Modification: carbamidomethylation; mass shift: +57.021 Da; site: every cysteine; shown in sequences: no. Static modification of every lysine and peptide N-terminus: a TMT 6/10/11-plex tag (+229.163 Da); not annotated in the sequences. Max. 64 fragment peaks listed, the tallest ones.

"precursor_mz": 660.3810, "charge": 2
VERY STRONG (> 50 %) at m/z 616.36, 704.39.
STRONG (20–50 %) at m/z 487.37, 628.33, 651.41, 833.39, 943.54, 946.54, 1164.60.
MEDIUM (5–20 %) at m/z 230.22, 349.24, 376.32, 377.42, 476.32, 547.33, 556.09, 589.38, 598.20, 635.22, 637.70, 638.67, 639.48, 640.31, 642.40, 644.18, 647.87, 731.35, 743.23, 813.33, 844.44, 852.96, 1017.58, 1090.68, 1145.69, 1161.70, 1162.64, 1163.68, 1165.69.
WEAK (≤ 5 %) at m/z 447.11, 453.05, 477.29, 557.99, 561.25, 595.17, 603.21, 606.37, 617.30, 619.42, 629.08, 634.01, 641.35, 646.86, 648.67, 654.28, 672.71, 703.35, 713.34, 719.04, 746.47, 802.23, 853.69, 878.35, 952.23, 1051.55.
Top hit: FVLDEIAQR
Probability correct: 0.99
Modified residues: only the fixed ones
Backbone bonds with an ion: 8 of 8
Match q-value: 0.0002
Taxon: Paratrimastix pyriformis
Neutral mass: 1318.747 Da
Residues whose order the peaks leave open: none
Peak labels: 487.37 (y4) | 616.36 (y5) | 731.35 (y6) | 844.44 (y7) | 943.54 (y8) | 377.42 (b1) | 476.32 (b2) | 589.38 (b3) | 704.39 (b4) | 833.39 (b5) | 946.54 (b6) | 1017.58 (b7) | 1145.69 (b8) | 713.34 (y6-H2O) | 349.24 (a1) | 651.41 (precursor-H2O++) | 477.29 (b2 13C) | 617.30 (y5 13C)

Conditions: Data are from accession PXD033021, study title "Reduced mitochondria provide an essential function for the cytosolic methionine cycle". Taxonomy: Paratrimastix pyriformis. Sample details: material: cells; tmt channels: differential centrifugation subcellular fractions (LOPIT). For digestion, trypsin was used. The measurements used Orbitrap Fusion as the mass spectrometer and CID for fragmentation. MS2 resolution: low (0.5 m/z tolerance).